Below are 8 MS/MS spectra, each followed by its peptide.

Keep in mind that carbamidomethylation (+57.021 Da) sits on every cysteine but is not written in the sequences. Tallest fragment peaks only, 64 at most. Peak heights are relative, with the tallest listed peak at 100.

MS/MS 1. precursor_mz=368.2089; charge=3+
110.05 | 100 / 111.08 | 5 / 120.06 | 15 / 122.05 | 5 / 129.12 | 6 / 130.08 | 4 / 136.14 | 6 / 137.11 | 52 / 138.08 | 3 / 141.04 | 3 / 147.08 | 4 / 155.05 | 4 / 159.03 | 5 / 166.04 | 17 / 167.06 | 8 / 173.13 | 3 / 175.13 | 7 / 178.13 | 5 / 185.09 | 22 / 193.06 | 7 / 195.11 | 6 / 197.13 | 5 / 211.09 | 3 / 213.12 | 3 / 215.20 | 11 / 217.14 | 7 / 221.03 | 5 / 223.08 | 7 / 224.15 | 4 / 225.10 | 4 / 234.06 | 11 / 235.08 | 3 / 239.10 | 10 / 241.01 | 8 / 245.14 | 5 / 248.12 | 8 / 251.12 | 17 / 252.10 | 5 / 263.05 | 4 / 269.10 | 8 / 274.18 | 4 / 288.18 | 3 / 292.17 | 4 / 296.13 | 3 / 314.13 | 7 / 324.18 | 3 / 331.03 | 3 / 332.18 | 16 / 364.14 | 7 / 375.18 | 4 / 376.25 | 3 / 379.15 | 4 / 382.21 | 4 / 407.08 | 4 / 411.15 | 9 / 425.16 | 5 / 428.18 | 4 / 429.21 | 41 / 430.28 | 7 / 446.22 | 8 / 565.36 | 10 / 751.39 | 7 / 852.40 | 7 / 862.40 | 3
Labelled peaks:
- 185.09: y1 +R[Label:13C(6)15N(4)]
- 332.18: y2 +F
- 429.21: y3 +P
- 215.20: y3++
- 565.36: y4 +K[Label:13C(6)15N(2)]
- 751.39: y6 +GE
- 852.40: y7 +T
- 251.12: b2 +IH
- 314.13: y2-H2O
- 411.15: y3-H2O
- 234.06: b2-NH3
- 223.08: a2
- 324.18: a3
- 110.05: imm. H
- 120.06: imm. F
- 430.28: y3 13C
Candidate: IHTGEK[Label:13C(6)15N(2)]PFR[Label:13C(6)15N(4)]
Certainty: 90%
Could also be: LHTGEK[Label:13C(6)15N(2)]PFR[Label:13C(6)15N(4)] [10%]
The sequence fits with Ile and with Leu.
Theoretical neutral mass: 1101.6050 Da | Mass error: -0.1 ppm

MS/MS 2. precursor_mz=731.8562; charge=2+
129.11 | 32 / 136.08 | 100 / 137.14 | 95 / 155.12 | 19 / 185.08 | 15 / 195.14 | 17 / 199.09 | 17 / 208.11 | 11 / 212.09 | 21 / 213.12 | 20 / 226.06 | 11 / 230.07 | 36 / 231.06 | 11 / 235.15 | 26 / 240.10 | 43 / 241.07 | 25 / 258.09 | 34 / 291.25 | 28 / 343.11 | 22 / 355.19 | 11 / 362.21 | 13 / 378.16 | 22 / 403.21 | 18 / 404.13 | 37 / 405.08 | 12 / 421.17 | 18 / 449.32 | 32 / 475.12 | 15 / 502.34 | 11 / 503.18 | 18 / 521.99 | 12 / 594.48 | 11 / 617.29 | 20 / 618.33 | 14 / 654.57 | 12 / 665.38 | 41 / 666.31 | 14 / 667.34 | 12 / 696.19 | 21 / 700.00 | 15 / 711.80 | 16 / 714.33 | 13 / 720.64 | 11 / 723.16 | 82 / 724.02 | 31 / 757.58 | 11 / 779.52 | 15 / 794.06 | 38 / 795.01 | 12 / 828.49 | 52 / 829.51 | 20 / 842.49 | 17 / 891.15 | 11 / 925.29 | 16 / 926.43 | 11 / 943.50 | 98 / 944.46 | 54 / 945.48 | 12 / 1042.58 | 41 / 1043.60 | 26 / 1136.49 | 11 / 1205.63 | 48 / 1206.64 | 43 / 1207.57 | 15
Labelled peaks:
- 155.12: y1 +K[Label:13C(6)15N(2)]
- 291.25: y2 +K[Label:13C(6)15N(2)]
- 362.21: y3 +A
- 449.32: y4 +S
- 665.38: y6 +SE
- 828.49: y7 +Y
- 943.50: y8 +D
- 1042.58: y9 +V
- 521.99: y9++
- 1205.63: y10 +Y
- 258.09: b2 +QE
- 421.17: b3 +Y
- 240.10: b2-H2O
- 403.21: b3-H2O
- 404.13: b3-NH3
- 502.34: b4-H2O
- 503.18: b4-NH3
- 617.29: b5-H2O
- 230.07: a2
- 723.16: p-H2O++
- 136.08: imm. Y
- 405.08: b3-NH3 13C
- 666.31: y6 13C
- 829.51: y7 13C
- 944.46: y8 13C
- 1043.60: y9 13C
- 1206.64: y10 13C
Candidate: QEYVDYSESAK[Label:13C(6)15N(2)]K[Label:13C(6)15N(2)]
Certainty: 99%
Could also be: none
Theoretical neutral mass: 1461.6958 Da | Mass error: +1.4 ppm

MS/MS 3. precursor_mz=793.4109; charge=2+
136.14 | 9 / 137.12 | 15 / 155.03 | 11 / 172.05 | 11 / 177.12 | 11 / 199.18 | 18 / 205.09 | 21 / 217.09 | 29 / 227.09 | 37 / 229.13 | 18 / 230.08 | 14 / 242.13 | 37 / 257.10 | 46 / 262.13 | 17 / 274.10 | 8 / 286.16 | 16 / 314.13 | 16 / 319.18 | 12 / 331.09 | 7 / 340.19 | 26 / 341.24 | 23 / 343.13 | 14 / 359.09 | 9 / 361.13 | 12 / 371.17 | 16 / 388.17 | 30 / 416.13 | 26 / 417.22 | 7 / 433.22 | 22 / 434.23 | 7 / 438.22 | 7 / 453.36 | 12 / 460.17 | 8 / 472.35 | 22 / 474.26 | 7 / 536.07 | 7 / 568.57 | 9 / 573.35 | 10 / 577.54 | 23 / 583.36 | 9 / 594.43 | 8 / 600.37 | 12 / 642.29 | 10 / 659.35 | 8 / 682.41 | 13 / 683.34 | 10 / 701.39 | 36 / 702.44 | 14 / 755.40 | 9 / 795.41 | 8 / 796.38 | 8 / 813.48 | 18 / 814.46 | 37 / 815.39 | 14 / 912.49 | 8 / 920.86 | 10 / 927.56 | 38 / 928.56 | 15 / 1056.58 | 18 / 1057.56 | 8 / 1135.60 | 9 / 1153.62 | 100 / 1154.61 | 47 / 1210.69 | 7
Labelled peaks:
- 155.03: y1 +K[Label:13C(6)15N(2)]
- 242.13: y2 +S
- 341.24: y3 +V
- 472.35: y4 +M
- 600.37: y5 +Q
- 701.39: y6 +T
- 814.46: y7 +L
- 927.56: y8 +L
- 1056.58: y9 +E
- 1153.62: y10 +P
- 577.54: y10++
- 205.09: b2 +FG
- 262.13: b3 +G
- 319.18: b4 +G
- 433.22: b5 +N
- 659.35: b7 +PE
- 137.12: y1-H2O
- 583.36: y5-NH3
- 1135.60: y10-H2O
- 416.13: b5-NH3
- 642.29: b7-NH3
- 755.40: b8-NH3
- 177.12: a2
- 417.22: b5-NH3 13C
- 434.23: b5 13C
- 702.44: y6 13C
- 815.39: y7 13C
- 928.56: y8 13C
- 1057.56: y9 13C
- 1154.61: y10 13C
Candidate: FGGGNPELLTQMVSK[Label:13C(6)15N(2)]
Certainty: 99%
Could also be: none
Theoretical neutral mass: 1584.8061 Da | Mass error: +0.7 ppm

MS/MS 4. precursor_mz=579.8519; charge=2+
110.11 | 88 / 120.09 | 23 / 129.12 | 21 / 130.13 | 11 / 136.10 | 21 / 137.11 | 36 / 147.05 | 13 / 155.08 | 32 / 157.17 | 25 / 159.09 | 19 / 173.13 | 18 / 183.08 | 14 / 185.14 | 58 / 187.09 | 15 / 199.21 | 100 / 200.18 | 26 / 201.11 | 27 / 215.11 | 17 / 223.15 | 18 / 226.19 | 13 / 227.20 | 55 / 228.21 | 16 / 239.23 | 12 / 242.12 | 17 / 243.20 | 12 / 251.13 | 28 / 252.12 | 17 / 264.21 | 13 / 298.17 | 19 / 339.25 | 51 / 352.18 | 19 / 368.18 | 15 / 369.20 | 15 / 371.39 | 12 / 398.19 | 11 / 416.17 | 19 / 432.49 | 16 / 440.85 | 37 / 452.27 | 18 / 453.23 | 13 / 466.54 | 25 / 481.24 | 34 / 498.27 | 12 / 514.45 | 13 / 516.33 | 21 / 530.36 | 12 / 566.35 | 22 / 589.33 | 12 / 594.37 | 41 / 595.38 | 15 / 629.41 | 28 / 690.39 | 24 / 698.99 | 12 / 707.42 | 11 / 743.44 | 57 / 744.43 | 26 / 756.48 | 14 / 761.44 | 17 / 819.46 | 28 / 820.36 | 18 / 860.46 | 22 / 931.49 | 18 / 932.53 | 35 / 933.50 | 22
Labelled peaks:
- 155.08: y1 +K[Label:13C(6)15N(2)]
- 242.12: y2 +S
- 339.25: y3 +P
- 452.27: y4 +L
- 589.33: y5 +H
- 690.39: y6 +T
- 819.46: y7 +E
- 932.53: y8 +L
- 227.20: b2 +LL
- 707.42: b6
- 137.11: y1-H2O
- 199.21: a2
- 110.11: imm. H
- 820.36: y7 13C
- 933.50: y8 13C
Candidate: LLLETHLPSK[Label:13C(6)15N(2)]
Certainty: 99%
Could also be: none
Theoretical neutral mass: 1157.6900 Da | Mass error: -0.6 ppm

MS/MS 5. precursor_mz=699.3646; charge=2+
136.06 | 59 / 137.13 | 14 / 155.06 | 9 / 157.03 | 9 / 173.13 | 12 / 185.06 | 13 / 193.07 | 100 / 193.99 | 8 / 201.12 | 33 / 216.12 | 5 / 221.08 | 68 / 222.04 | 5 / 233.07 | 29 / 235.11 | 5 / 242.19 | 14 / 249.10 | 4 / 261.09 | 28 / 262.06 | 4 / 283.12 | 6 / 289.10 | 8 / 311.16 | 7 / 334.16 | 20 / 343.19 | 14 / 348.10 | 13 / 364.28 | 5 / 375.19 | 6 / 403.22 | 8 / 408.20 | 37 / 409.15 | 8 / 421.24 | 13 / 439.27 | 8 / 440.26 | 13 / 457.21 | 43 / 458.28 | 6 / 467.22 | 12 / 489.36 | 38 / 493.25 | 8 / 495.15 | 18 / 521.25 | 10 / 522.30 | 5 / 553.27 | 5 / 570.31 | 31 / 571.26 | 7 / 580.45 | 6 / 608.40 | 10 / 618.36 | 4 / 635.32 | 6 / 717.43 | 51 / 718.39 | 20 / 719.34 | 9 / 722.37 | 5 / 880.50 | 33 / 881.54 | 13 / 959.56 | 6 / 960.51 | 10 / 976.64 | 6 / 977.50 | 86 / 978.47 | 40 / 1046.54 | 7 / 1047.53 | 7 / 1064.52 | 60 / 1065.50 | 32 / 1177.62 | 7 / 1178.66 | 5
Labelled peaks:
- 155.06: y1 +K[Label:13C(6)15N(2)]
- 242.19: y2 +S
- 343.19: y3 +T
- 457.21: y4 +N
- 570.31: y5 +I
- 717.43: y6 +F
- 880.50: y7 +Y
- 977.50: y8 +P
- 489.36: y8++
- 1064.52: y9 +S
- 1177.62: y10 +I
- 221.08: b2 +GY
- 334.16: b3 +I
- 421.24: b4 +S
- 439.27: y4-H2O
- 440.26: y4-NH3
- 553.27: y5-NH3
- 959.56: y8-H2O
- 960.51: y8-NH3
- 1046.54: y9-H2O
- 580.45: y10-H2O++
- 403.22: b4-H2O
- 193.07: a2
- 136.06: imm. Y
- 458.28: y4 13C
- 571.26: y5 13C
- 718.39: y6 13C
- 881.54: y7 13C
- 978.47: y8 13C
- 1065.50: y9 13C
- 1178.66: y10 13C
Candidate: GYISPYFINTSK[Label:13C(6)15N(2)]
Certainty: 99%
Could also be: none
Theoretical neutral mass: 1396.7118 Da | Mass error: +2.0 ppm

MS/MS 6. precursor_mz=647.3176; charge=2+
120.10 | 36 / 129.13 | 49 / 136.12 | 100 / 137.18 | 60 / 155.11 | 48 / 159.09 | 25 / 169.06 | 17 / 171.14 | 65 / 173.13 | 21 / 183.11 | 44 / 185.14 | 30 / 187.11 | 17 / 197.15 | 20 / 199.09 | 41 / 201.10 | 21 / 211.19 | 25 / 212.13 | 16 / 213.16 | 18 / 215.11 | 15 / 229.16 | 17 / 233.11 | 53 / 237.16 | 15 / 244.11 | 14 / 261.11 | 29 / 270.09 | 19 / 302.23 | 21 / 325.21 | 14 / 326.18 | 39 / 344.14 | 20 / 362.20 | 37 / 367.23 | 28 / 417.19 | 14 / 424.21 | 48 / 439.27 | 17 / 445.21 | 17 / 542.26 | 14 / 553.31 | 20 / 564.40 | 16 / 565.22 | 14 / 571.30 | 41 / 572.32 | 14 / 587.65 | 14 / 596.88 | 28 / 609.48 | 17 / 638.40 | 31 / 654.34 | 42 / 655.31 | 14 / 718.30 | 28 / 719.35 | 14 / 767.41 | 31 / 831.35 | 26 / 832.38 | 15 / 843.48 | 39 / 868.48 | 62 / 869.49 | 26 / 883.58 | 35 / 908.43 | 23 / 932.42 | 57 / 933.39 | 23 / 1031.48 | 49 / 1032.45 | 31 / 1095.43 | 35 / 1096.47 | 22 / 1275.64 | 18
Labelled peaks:
- 155.11: y1 +K[Label:13C(6)15N(2)]
- 270.09: y2 +D
- 367.23: y3 +P
- 424.21: y4 +G
- 571.30: y5 +F
- 718.30: y6 +M[Oxidation]
- 831.35: y7 +I
- 932.42: y8 +T
- 1095.43: y9 +Y
- 596.88: y10++ +P
- 199.09: b2 +TP
- 362.20: b3 +Y
- 553.31: y5-H2O
- 344.14: b3-H2O
- 445.21: b4-H2O
- 171.14: a2
- 638.40: p-H2O++
- 120.10: imm. F
- 136.12: imm. Y
- 572.32: y5 13C
- 719.35: y6 13C
- 832.38: y7 13C
- 933.39: y8 13C
- 1096.47: y9 13C
Candidate: TPYTIM[Oxidation]FGPDK[Label:13C(6)15N(2)]
Certainty: 99%
Could also be: none
Theoretical neutral mass: 1292.6202 Da | Mass error: +0.3 ppm

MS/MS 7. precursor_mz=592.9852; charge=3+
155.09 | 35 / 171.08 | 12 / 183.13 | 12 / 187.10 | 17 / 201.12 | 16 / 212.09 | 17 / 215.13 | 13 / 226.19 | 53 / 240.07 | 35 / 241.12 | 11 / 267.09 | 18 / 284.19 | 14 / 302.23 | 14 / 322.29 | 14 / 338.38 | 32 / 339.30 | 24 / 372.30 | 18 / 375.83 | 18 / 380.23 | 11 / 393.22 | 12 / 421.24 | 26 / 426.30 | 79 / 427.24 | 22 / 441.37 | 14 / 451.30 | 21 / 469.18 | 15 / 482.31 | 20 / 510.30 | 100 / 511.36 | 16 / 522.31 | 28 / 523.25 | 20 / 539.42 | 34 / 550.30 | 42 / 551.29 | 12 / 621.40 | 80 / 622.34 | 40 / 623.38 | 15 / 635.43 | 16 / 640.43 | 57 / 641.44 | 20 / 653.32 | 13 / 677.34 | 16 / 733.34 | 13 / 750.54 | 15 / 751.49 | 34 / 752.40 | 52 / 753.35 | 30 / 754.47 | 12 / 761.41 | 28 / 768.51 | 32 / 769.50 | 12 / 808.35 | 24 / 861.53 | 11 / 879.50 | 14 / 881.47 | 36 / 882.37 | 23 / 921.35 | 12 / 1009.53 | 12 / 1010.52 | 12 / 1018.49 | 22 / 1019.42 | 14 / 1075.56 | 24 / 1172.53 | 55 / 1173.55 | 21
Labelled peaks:
- 155.09: y1 +K[Label:13C(6)15N(2)]
- 226.19: y2 +A
- 339.30: y3 +I
- 426.30: y4 +S
- 539.42: y5 +I
- 640.43: y6 +T
- 768.51: y7 +Q
- 171.08: b2 +VA
- 284.19: b3 +I
- 421.24: b4 +H
- 550.30: b5 +E
- 621.40: b6 +A
- 752.40: b7 +M
- 881.47: b8 +E
- 441.37: b8++
- 1009.53: b9 +Q
- 322.29: y3-NH3
- 751.49: y7-NH3
- 879.50: y8-NH3
- 522.31: a5 or y5-NH3
- 427.24: y4 13C
- 551.29: b5 13C
- 622.34: b6 13C
- 641.44: y6 13C
- 753.35: b7 13C
- 769.50: y7 13C
- 882.37: b8 13C
Candidate: VAIHEAMEQQTISIAK[Label:13C(6)15N(2)]
Certainty: 99%
Could also be: none
Theoretical neutral mass: 1775.9331 Da | Mass error: +0.4 ppm

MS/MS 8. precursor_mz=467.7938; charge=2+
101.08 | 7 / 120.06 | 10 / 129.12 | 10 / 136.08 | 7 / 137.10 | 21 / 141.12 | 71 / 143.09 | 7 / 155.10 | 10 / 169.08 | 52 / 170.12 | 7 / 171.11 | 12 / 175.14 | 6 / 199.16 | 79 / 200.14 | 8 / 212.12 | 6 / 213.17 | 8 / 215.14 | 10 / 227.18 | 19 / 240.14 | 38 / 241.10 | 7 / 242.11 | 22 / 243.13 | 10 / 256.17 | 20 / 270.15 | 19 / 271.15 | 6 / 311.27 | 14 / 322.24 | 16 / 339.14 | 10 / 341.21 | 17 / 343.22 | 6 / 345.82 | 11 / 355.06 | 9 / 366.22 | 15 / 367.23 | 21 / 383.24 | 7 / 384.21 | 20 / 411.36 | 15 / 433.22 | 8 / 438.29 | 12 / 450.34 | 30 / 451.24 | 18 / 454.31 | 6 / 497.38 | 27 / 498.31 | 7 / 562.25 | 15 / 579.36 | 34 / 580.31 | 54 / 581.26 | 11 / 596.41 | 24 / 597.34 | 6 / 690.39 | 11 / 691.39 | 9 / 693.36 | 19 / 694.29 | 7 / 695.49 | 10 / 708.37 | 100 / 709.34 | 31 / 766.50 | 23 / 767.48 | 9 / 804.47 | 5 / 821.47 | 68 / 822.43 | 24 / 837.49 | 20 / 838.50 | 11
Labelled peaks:
- 155.10: y1 +K[Label:13C(6)15N(2)]
- 256.17: y2 +T
- 384.21: y3 +Q
- 497.38: y4 +L
- 596.41: y5 +V
- 695.49: y6 +V
- 766.50: y7 +A
- 837.49: y8 +A
- 169.08: b2 +PA
- 240.14: b3 +A
- 339.14: b4 +V
- 438.29: b5 +V
- 137.10: y1-H2O
- 366.22: y3-H2O
- 367.23: y3-NH3
- 579.36: y5-NH3
- 141.12: a2
- 212.12: a3
- 498.31: y4 13C
- 597.34: y5 13C
- 767.48: y7 13C
- 838.50: y8 13C
Candidate: PAAVVLQTK[Label:13C(6)15N(2)]
Certainty: 99%
Could also be: none
Theoretical neutral mass: 933.5739 Da | Mass error: -0.9 ppm

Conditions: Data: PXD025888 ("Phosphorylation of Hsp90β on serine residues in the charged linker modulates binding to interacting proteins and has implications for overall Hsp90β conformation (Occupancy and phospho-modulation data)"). The sample analysed here came from Homo sapiens. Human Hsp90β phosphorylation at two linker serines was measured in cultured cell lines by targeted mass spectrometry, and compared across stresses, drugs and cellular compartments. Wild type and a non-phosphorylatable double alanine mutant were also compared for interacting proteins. Data acquired on Orbitrap Fusion. Fragments were measured at unit resolution, so match them within 0.5 m/z.